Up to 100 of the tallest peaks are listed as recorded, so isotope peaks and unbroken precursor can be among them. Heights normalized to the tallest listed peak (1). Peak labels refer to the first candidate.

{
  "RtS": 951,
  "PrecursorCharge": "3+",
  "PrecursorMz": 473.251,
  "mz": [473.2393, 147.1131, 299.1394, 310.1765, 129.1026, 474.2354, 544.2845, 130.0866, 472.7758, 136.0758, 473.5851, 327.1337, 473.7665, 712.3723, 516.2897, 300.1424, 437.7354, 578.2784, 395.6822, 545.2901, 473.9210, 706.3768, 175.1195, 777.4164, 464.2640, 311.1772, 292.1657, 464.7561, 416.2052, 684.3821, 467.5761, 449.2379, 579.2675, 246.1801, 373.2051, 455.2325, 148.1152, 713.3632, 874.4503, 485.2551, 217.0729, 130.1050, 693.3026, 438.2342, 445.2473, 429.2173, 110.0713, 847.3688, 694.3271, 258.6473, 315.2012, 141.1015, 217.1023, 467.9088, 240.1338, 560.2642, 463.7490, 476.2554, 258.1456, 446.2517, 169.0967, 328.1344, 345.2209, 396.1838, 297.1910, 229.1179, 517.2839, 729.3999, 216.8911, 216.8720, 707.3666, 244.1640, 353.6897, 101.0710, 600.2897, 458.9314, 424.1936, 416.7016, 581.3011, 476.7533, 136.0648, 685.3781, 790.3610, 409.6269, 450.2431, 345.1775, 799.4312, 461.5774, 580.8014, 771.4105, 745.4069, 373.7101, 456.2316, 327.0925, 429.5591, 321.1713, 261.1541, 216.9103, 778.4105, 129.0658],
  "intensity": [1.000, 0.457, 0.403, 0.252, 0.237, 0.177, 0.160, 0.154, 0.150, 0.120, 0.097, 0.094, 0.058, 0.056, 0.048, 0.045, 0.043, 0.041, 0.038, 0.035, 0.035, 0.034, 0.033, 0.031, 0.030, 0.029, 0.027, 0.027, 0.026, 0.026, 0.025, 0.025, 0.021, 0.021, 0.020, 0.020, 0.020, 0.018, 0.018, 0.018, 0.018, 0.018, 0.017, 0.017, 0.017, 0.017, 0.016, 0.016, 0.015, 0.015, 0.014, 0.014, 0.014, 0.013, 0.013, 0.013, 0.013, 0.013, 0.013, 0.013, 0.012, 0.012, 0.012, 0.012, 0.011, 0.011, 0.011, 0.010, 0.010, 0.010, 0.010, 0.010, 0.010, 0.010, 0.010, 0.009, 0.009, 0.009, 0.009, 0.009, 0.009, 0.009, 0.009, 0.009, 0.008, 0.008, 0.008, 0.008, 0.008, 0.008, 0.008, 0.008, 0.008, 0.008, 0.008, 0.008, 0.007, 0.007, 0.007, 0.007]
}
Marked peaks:
147.1131,y1+
449.2379,y4+
578.2784,y5+
706.3768,y6+
353.6897,y6++
777.4164,y7+
874.4503,y8+
437.7354,y8++
544.2845,b6+
321.1713,b7++
712.3723,b8+
485.2551,b10++
129.1026,y1-H2O+
130.0866,y1-NH3+
258.1456,y2-NH3+
345.1775,y3-NH3+
560.2642,y5-H2O+
429.2173,y8-NH3++
455.2325,b5-H2O+
476.2554,b10-H2O++
516.2897,a6+
684.3821,a8+
467.5761,p-NH3+++
240.1338,int. APA
297.1910,int. PAK
101.0710,imm(Q)
130.1050,y1-H2O+ isotope
148.1152,y1+ isotope
438.2342,y8++ isotope
450.2431,y4+ isotope
456.2316,b5-H2O+ isotope
467.9088,p-NH3+++ isotope
476.7533,b10-H2O++ isotope
545.2901,b6+ isotope
Candidate peptides: {"ARGTSAPAKESSQK": "99%"}
Modified residues: none
Theoretical neutral mass: 1416.7321 Da
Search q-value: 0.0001
Measured neutral mass: 1416.731 Da

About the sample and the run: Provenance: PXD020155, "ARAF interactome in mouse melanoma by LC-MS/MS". The sample derives from Mus musculus. The sample: strain: NRAS-mutated mouse melanoma cells; material: cultured melanoma cells; medium: HAM F-12 with 10% fetal bovine serum; extract: anti-ARAF immunoprecipitation, on-bead tryptic digest. For digestion, trypsin was used. The instrument was Q Exactive HF-X, and the fragmentation method was HCD.